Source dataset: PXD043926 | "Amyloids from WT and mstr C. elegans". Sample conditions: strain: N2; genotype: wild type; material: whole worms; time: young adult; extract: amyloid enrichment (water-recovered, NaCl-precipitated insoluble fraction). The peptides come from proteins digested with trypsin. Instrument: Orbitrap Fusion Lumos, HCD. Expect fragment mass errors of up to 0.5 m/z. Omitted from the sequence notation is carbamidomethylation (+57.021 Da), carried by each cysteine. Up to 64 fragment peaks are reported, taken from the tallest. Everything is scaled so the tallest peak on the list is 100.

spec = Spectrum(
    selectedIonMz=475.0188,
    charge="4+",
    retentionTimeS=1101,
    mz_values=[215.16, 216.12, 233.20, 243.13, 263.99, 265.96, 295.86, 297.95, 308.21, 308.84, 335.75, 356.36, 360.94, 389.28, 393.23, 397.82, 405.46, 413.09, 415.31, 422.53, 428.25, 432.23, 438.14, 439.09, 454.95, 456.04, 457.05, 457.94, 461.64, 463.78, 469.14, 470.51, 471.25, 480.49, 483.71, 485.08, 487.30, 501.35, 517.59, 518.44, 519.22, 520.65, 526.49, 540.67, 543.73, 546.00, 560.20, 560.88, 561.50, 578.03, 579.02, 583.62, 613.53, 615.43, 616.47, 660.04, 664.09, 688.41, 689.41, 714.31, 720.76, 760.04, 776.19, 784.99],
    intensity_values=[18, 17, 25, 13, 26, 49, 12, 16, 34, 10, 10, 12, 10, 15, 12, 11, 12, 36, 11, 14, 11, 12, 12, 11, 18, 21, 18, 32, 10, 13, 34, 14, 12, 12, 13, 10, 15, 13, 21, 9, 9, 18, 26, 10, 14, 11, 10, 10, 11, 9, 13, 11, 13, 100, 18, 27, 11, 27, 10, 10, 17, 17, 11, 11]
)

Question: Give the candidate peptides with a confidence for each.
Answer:
- NTLEITHKFVVPENKK	secure

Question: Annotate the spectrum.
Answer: {"y3": 389.28, "y5": 615.43, "y5^2": 308.21, "y6": 714.31, "y10^2": 613.53, "y11^2": 664.09, "y12^2": 720.76, "y13^2": 784.99, "b7^2": 405.46, "b8^2": 469.14, "y5 iso1": 616.47}

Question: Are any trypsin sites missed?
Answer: The count is 2, after K8 and K15.

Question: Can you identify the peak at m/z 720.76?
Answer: Ion y12^2 is the peak at m/z 720.76: the last 12 residues (ITHKFVVPENKK), charge 2+.